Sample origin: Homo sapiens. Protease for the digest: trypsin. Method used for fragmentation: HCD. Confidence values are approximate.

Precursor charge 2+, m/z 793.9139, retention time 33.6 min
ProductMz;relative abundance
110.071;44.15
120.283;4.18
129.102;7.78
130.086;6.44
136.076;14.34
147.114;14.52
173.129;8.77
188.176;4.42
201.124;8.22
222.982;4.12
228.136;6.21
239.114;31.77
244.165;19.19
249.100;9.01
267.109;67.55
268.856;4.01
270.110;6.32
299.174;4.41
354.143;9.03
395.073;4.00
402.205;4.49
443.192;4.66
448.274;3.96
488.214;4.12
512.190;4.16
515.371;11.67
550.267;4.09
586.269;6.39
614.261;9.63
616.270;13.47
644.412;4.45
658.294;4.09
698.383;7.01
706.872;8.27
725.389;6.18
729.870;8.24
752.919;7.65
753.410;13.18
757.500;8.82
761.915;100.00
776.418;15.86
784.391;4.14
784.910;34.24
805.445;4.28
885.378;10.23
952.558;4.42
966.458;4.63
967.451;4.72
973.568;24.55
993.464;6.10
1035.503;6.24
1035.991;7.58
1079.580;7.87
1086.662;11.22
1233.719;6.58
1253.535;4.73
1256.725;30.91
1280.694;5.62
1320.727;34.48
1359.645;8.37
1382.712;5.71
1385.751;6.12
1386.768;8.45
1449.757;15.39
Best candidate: HESM[Oxidation]ISELEVRLK - secure, 99%
Chemical formula: C67H115N19O23S | Calculated monoisotopic mass: 1585.8134 Da | Matched intensity: 65% | Bonds covered: 10 of 12 | Protein: Myosin-11 (MYH11, P35749)
Fragment assignments: 110.071 imm. H | 129.102 y1-H2O | 130.086 y1-NH3 | 147.114 y1 | 173.129 int IS-CO | 201.124 int IS | 239.114 a2 | 249.100 b2-H2O | 267.109 b2 | 354.143 b3 | 515.371 y4 | 550.267 b5-CH4SO | 586.269 b10++ | 614.261 b5 | 644.412 y5 | 725.389 y12++ | 757.500 y6 | 761.915 p-CH4SO++ | 784.910 p-H2O++ | 973.568 y8 | 1086.662 y9 | 1256.725 y11-CH4SO | 1320.727 y11 | 1449.757 y12